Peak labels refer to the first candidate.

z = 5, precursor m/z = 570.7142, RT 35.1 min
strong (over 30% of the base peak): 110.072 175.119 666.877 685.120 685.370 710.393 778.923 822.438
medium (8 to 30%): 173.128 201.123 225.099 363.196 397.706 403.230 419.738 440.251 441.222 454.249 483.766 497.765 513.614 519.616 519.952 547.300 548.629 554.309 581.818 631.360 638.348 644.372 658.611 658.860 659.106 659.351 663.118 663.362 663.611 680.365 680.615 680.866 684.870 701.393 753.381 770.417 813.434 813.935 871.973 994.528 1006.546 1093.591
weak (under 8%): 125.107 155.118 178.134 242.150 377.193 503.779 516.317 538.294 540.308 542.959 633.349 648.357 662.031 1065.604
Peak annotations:
110.072 imm. H
173.128 a2
175.119 y1
201.123 b2
225.099 int. SH
242.150 int. AGL
403.230 y3
497.765 b9++
503.779 y9++
516.317 y4
519.616 y14+++
519.952 y14+++ M+1
548.629 y15+++
554.309 b10++
631.360 y11++
638.348 y18+++
644.372 y6
662.031 y19+++
666.877 y12++
701.393 y13-H2O++
710.393 y13++
770.417 y14-NH3++
778.923 y14++
813.434 y15-H2O++
813.935 y15-H2O++ M+1
822.438 y15++
871.973 y16++
994.528 b9
1006.546 y9
Sequence: LSSWRVHAGLVSHSAVRPHQGALVER, 0.99
Chemical formula: C125H201N43O34 | Theoretical neutral mass: 2848.5321 Da | Error: +0.9 ppm | Explained intensity: 57% | Source protein: Transmembrane protease serine 5 (TMPRSS5, Q9H3S3) | Residues: 268-293 | Taxon: Homo sapiens | Measured neutral mass: 2848.535 Da | Residues whose order the peaks leave open: L1-S2, S3-H7, V16-R17, P18-Q20, G21-A22, V24-E25

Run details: Organism of origin: Homo sapiens. The protease here was trypsin. Fragmentation by HCD.